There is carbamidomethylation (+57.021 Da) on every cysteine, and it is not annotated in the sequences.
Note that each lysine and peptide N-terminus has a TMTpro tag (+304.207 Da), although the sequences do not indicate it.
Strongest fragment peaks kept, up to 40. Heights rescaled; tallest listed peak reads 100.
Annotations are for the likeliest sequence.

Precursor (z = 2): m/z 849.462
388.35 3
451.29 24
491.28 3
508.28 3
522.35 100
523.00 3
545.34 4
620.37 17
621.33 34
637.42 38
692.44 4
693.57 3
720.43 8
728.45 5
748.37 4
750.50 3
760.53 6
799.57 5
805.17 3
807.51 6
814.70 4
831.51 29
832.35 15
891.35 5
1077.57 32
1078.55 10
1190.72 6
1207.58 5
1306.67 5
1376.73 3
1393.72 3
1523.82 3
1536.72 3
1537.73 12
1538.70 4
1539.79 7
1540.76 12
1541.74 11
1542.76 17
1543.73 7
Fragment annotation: y3 (508.28); y4 (621.33); y8 (1078.55); y9 (1207.58); y10 (1306.67); b3 (620.37); b4 (748.37); b7 (1077.57); b8 (1190.72); b9 (1376.73); b10 (1523.82); a4 (720.43)
Top candidate: SVEQLTDIWFR, 0.99
Organism: Streptomyces formicae | Residues the ladder does not order: L5-D7

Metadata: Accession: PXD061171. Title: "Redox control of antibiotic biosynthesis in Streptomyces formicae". Sample: Streptomyces formicae. Sample conditions: material: whole-cell biomass; medium: SFM agar; time: 5 days growth. Proteolysis was carried out with trypsin. Spectra were acquired by CID fragmentation; the instrument was Orbitrap Eclipse. Fragments were measured at unit resolution, so match them within 0.5 m/z.